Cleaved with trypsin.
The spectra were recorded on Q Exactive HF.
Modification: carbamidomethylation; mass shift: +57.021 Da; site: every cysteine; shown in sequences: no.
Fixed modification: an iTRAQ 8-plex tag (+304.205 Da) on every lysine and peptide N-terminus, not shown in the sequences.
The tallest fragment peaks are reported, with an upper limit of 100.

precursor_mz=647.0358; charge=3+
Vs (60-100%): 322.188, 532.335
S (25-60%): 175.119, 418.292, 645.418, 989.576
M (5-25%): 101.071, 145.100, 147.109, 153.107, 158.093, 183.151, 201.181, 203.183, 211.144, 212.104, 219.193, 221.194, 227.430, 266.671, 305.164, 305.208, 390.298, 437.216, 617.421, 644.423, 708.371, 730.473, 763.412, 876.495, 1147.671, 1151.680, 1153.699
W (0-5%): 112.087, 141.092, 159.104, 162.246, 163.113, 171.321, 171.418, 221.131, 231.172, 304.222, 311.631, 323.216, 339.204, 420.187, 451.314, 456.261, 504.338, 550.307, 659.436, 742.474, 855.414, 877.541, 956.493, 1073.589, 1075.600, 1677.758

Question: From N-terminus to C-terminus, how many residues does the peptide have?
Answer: 14 amino acid residues.

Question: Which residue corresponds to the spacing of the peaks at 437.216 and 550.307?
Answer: The separation is 113.091, consistent with leucine or isoleucine (L/I) at residue mass 113.084.

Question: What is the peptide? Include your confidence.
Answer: {"INLPIQTFSALN[Deamidated]FR": "99%"}

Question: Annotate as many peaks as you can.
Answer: 101.071: immonium Q; 112.087: immonium R-NH3; 158.093: y1-NH3; 175.119: y1; 183.151: int. LP-CO; 211.144: int. LP; 305.164: y2-NH3; 322.188: y2; 339.204: int. PIQ; 390.298: a1; 418.292: b1; 420.187: y3-NH3; 437.216: y3; 504.338: a2; 532.335: b2; 550.307: y4; 617.421: a3; 645.418: b3; 708.371: y6; 742.474: b4; 956.493: y8

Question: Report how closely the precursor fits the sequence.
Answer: From the calculated m/z, 647.0367, an error of -1.3 ppm follows.